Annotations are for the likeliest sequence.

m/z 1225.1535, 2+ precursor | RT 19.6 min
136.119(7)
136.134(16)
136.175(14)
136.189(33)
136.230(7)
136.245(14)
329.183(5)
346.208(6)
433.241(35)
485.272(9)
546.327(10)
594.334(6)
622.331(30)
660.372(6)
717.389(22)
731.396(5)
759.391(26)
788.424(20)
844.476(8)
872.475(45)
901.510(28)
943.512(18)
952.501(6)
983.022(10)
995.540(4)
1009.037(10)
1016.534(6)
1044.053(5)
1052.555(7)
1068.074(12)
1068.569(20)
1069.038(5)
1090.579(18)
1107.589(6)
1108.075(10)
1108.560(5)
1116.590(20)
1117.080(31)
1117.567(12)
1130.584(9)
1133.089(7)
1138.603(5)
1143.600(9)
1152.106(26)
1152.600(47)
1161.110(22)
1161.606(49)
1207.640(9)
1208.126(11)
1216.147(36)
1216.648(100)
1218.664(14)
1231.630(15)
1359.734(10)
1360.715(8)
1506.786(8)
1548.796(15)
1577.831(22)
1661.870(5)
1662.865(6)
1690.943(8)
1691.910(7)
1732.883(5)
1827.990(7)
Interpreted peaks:
346.208,y3 +QAK
433.241,y4 +S
546.327,y5 +I
660.372,y6 +N
717.389,y7 +G
788.424,y8 +A
901.510,y9 +I
1016.534,y10 +D
1130.584,y11 +N
1231.630,y12 +T
1359.734,y13 +K
1506.786,y14 +F
1577.831,y15 +A
1827.990,y17 +HI
983.022,y18 2+ +H
1068.074,y20 2+ +GI
1161.110,y22 2+ +GE
485.272,b5
622.331,b6 +H
759.391,b7 +H
872.475,b8 +I
943.512,b9 +A
1090.579,b10 +F
1218.664,b11 +K
1548.796,b14 +TND
1661.870,b15 +I
952.501,b18 2+ +AGN
1009.037,b19 2+ +I
1052.555,b20 2+ +S
1116.590,b21 2+ +Q
1152.106,b22 2+ +A
329.183,y3-NH3
1152.600,y22-NH3 2+
1044.053,b20-NH3 2+
1107.589,b21-H2O 2+
1108.075,b21-NH3 2+
1143.600,b22-NH3 2+
594.334,a6
731.396,a7
844.476,a8
1216.147,parent-H2O 2+
1216.648,parent-NH3 2+
1068.569,y20 2+ isotope
1161.606,y22 2+ isotope
1662.865,b15 isotope
Suggested sequence: KGEGIHHIAFKTNDIAGNISQAK (prob. 99%)
Modifications: none
Chemical formula: C107H173N33O33
Calculated mass: 2448.2874 Da
Intensity explained: 79%
Taxon: Akkermansia muciniphila
Precursor neutral mass: 2448.292 Da
Order not shown by the fragments: G2-E3, G4-I5

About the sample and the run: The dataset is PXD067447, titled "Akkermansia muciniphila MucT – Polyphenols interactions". Species of origin: Akkermansia muciniphila ATCC BAA-835. The sample: strain: MucT (ATCC BAA-835); material: cells; medium: basal medium; treatment: vehicle control; time: 21 h. Proteolytic enzyme: trypsin. Instrument: Orbitrap Exploris 480 (fragmentation by HCD).